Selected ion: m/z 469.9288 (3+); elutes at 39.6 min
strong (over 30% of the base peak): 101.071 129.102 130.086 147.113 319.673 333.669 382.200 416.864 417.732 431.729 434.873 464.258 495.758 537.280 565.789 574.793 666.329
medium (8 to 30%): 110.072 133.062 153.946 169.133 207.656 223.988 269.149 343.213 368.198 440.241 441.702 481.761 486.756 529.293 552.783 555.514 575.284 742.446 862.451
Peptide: RSVH[+57.0215]EPVQTGLK
Posterior probability: 0.80
Close rivals: [+57.0215]-RSVHEPVQTGLK - 0.05
The site of the modification is ambiguous.
Protein: ATP synthase subunit alpha, mitochondrial (ATP1, P07251)
Organism: Saccharomyces cerevisiae
Explained peaks for the first candidate: 101.071 is imm Q, 110.072 is imm H, 129.102 is y1-H2O, 130.086 is y1-NH3, 147.113 is y1, 269.149 is b4++, 333.669 is b5++, 343.213 is b3, 382.200 is b6++, 431.729 is b7++, 464.258 is parent-NH3+++, 486.756 is b8-H2O++, 495.758 is b8++, 529.293 is y5-NH3, 565.789 is b10-H2O++, 574.793 is b10++, 666.329 is b5, 742.446 is y7, 862.451 is b7

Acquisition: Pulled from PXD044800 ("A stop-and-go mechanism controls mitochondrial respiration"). The specimen is from Saccharomyces cerevisiae. Recorded for this sample: material: mitochondria. Peptides were produced with trypsin as the protease. Run on Orbitrap Exploris 480.